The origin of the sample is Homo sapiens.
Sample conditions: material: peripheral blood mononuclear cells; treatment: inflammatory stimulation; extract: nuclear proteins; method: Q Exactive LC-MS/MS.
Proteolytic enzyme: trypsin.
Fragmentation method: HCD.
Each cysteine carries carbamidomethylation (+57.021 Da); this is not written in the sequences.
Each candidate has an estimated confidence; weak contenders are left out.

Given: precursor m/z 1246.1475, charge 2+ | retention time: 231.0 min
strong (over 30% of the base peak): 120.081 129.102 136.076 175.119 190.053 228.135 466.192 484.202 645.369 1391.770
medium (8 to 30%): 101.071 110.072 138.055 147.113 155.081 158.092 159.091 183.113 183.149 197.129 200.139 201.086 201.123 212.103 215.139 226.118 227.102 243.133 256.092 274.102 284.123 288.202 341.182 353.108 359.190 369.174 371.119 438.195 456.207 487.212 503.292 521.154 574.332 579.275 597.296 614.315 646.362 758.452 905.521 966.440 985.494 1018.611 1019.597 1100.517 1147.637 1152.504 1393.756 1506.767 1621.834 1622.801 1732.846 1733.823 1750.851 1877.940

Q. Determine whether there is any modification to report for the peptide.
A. Reportable modification: yes; deamidation on N1.

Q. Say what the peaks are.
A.
  1391.770 y12
  645.369 y6
  484.202 b5-NH3
  228.135 int. LN
  175.119 y1
  120.081 imm F
  574.332 y5
  758.452 y7
  274.102 b3
  905.521 y8
  200.139 int. LN-CO
  1018.611 y9
  369.174 b4-H2O
  256.092 b3-H2O
  1621.834 y14
  614.315 b6
  1100.517 b10
  101.071 imm Q
  1506.767 y13
  487.212 int. KQDD
  503.292 y4
  197.129 int. TL-H2O
  1147.637 y10
  215.139 int. TL
  597.296 b6-NH3
  288.202 y2
  1733.823 b15
  985.494 b9
  158.092 y1-NH3
  1732.846 y15-NH3
  243.133 int. EL

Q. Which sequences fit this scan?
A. N(deam)GTLNIKQDDPFELFIAATNIR
P(correct): 99%

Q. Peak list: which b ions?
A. b3, b6, b9, b10 and b15.

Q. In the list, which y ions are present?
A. y1, y2, y4, y5, y6, y7, y8, y9, y10, y12, y13 and y14.

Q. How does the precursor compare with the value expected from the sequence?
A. A theoretical m/z of 1246.1450 puts the error at +2.0 ppm.

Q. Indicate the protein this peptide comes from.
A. RNA cytidine acetyltransferase (NAT10, Q9H0A0), residues 82 to 103.